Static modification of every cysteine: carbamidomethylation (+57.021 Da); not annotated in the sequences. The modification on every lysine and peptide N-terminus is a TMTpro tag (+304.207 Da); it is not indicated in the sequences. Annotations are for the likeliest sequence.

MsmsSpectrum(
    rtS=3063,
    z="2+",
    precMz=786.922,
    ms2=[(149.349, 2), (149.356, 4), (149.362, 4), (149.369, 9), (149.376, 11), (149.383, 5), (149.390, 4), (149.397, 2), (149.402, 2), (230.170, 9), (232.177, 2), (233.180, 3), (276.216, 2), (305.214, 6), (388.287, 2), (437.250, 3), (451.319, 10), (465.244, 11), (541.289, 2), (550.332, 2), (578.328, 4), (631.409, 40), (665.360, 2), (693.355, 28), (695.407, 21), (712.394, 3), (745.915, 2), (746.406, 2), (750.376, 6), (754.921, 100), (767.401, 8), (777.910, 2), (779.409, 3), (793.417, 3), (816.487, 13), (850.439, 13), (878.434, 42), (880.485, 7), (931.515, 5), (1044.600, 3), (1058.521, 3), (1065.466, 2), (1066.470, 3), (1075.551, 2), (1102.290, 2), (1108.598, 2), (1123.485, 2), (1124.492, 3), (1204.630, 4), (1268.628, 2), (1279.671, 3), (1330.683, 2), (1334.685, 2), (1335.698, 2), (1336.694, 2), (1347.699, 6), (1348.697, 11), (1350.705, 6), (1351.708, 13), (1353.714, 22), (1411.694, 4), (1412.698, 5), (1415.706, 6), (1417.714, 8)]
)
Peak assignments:
451.319,y1
695.407,y3
880.485,y5
1108.598,y7
465.244,b1
578.328,b2
693.355,b3
750.376,b4
878.434,b5
631.409,y3-CH4SO
816.487,y5-CH4SO
931.515,y6-CH4SO
1044.600,y7-CH4SO
1058.521,b7-CH4SO
437.250,a1
550.332,a2
665.360,a3
850.439,a5
754.921,precursor-CH4SO 2+
777.910,precursor-H2O 2+
305.214,tag ion
Best hit: CLDGQPM[Oxidation]K
Match confidence: almost certain
Other contenders: none found
Modified residues: oxidation on M7
Formula: C54[13C]14H115N13[15N]4O20S2
Explained intensity: 62%
Bond coverage: 6 of 7
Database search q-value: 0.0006
Source protein: Polymerase delta-interacting protein 3 (POLDIP3, Q9BY77)
Protein positions: 338-345
Organism: Homo sapiens
Precursor neutral mass: 1571.829 Da

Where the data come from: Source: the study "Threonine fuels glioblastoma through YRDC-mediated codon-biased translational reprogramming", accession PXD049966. Origin (species): Homo sapiens. Experimental condition: strain: GSC456; material: glioblastoma stem cells; health: glioblastoma; fraction: 04. Proteins were digested with trypsin. The mass spectrometer used was Orbitrap Fusion Lumos, with HCD as the fragmentation method.